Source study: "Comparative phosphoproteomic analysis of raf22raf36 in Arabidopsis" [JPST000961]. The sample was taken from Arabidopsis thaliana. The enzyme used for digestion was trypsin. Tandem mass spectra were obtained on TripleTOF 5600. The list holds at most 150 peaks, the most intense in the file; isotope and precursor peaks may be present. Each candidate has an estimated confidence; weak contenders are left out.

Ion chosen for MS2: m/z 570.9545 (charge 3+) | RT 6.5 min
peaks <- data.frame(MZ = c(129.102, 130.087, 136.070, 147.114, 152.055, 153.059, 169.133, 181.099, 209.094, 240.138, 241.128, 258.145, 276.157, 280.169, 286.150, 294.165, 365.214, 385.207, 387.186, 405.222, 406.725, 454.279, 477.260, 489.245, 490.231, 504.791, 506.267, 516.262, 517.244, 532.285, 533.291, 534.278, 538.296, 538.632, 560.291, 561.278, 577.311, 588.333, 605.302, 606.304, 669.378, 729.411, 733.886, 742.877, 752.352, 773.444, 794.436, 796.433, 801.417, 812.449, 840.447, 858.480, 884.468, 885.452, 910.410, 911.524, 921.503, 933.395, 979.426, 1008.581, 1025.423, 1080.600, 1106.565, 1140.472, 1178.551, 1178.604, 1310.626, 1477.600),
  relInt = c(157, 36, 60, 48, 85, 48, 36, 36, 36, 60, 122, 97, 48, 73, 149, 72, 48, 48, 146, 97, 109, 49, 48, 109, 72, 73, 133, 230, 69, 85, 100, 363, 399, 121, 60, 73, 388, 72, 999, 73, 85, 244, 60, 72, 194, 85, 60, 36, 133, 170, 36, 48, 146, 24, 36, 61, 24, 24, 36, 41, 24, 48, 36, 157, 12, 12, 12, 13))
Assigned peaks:
147.114  y1 +K
276.157  y2 +E
533.291  y4 +KE
729.411  y6 +PV
365.214  y6 2+
910.410  y7 +T[+79.9663]
1106.565  y9 +PV
286.150  b2 +RE
605.302  b5 +FTA
801.417  b7 +PV
1178.551  b10 +T[+79.9663]PV
129.102  y1-H2O
130.087  y1-NH3
258.145  y2-H2O
387.186  y3-H2O
812.449  y7-H3PO4
406.725  y7-H3PO4 2+
911.524  y8-H3PO4
1008.581  y9-H3PO4
504.791  y9-H3PO4 2+
516.262  b4-H2O
517.244  b4-NH3
884.468  b8-H3PO4
1080.600  b10-H3PO4
733.886  b13-H3PO4 2+
405.222  a3
577.311  a5
538.296  prec-H3PO4 3+
538.632  prec-H3PO4 3+ isotope
606.304  b5 isotope
Peptide candidates:
  REFTAPVT[+79.9663]PVKEEK (confidence 99%)
PTMs: phosphorylation on T8
Monoisotopic mass: 1709.8390 Da
Mass error: +1.6 ppm
Explained intensity: 62%
Backbone bonds with an ion: 7 of 13
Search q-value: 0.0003
Stretches of unproven order: R1-E2, F3-A5, P6-V7, P9-V10, K11-E12